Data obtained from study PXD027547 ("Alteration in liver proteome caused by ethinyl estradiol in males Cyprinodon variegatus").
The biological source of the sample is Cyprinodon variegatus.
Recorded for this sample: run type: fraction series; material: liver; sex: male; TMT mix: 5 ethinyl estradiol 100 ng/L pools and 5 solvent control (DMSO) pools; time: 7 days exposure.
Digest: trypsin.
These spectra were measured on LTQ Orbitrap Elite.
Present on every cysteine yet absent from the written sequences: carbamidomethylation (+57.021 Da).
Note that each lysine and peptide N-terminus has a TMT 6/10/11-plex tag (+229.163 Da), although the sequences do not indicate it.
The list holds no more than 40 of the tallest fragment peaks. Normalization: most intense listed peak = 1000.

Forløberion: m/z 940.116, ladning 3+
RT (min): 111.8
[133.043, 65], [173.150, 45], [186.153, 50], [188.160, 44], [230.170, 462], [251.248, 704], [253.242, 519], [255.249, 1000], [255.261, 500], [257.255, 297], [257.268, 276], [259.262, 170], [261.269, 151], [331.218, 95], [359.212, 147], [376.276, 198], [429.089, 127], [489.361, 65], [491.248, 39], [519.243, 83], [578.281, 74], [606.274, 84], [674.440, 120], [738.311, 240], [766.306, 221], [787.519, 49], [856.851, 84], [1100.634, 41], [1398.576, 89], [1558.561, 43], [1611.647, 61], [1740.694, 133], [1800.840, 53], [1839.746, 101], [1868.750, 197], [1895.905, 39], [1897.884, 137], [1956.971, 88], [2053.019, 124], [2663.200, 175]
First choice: ECSCPPGQCVANEQYIGQLK + a sodium ion in place of a proton (+21.982 Da) (site open)
Certainty: highly likely, 90%
Observed mass: 2817.326 Da
Ion assignments: 133.043 = C(cam) immonium, 230.170 = cleaved tag, 331.218 = a1, 359.212 = b1, 376.276 = y1, 489.361 = y2, 491.248 = a2, 519.243 = b2, 578.281 = a3, 606.274 = b3, 674.440 = y4, 738.311 = a4, 766.306 = b4, 787.519 = y5, 1740.694 = b13, 1868.750 = b14, 2053.019 = y16